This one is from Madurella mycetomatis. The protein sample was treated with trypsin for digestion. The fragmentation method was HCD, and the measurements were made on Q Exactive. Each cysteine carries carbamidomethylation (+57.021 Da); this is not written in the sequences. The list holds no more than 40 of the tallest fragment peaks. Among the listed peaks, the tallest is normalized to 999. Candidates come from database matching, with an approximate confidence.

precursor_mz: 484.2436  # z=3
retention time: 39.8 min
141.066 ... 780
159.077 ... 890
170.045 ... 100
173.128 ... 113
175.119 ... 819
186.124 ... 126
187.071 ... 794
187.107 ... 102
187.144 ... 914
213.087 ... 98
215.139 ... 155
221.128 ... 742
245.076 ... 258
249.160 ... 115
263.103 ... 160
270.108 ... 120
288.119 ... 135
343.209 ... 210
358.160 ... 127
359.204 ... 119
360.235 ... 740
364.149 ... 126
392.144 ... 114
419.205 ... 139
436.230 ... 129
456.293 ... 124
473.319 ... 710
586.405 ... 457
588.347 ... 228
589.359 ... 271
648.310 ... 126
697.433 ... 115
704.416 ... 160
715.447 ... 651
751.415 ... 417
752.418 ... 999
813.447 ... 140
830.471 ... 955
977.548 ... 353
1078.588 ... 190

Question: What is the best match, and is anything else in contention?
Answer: GEGETFDELIGKR
Posterior probability: 0.99
Could also be: nothing close

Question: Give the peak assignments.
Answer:
y1+: 175.119
y3+: 360.235
y4+: 473.319
y5+: 586.405
y6+: 715.447
y7+: 830.471
y8+: 977.548
y9+: 1078.588
b2+: 187.071
y3-NH3+: 343.209
y4-NH3+: 456.293
y6-H2O+: 697.433
y7-NH3+: 813.447
a2+: 159.077
internal-GK: 186.124
internal-DE: 245.076
internal-FD: 263.103
internal-GET-H2O: 270.108
internal-GET: 288.119
internal-DEL: 358.160
internal-TFD: 364.149
internal-FDE: 392.144